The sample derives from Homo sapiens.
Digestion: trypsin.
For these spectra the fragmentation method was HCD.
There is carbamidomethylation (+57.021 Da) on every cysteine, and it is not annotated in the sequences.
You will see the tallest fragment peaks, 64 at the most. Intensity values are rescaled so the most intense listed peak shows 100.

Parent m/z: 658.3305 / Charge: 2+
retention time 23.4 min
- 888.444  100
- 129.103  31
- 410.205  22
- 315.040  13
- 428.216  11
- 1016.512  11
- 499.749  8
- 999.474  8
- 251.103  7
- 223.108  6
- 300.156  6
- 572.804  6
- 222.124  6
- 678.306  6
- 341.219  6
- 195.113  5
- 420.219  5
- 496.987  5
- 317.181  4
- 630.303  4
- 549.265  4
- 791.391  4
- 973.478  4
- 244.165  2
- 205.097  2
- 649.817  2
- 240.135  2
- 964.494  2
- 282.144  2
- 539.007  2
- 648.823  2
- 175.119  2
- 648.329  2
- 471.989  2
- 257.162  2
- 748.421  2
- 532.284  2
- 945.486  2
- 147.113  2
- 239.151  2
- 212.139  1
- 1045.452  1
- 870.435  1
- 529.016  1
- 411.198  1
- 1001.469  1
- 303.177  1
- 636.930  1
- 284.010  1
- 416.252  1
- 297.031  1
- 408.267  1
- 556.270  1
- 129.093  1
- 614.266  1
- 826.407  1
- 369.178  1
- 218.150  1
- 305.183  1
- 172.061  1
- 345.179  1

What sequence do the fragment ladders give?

Precursor record: m/z 658.3305 | charge 2+ | neutral mass 1314.646 Da.

y ladder, starting at 19.018 for water plus a proton, read from the C-terminus:
y1 175.119: +156.101 = R
y? 420.219: +245.100 = a mass that would fit M + N
y? 549.265: +129.046 = E
y? 678.306: +129.041 = E
y? 791.391: +113.085 = L/I
y? 888.444: +97.053 = P
y? 1016.512: +128.068 = Q
Remaining mass between the last y ion and MH+: 299.14 = an unread stretch

We read the b series from the N-terminus, starting from a proton (1.007):
b? 172.061: +171.054 = a mass that would fit G + N
b? 300.156: +128.095 = K
b? 428.216: +128.060 = Q

These steps get as far as <gap 171.054>KQPLEE<gap 245.100>R, leaving the gaps open. Mass does not tell L from I, so L stands for either.

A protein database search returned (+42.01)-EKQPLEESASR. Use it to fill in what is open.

- (+42.01)-E: calculated 171.053, observed 171.054
- SAS: calculated 245.101, observed 245.100
Total: 1314.642 Da calculated, 1314.646 Da from the precursor.

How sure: confident, 99%
Annotated peaks:
y8	888.444
b3-H2O	410.205
b3	428.216
y9	1016.512
y9-H2O^2+	499.749
y9-NH3	999.474
b2	300.156
y10^2+	572.804
y6	678.306
y4	420.219
y5	549.265
y7	791.391
prec-NH3^2+	649.817
b2-H2O	282.144
y1	175.119
KQ internal	257.162
y8-H2O	870.435
b1	172.061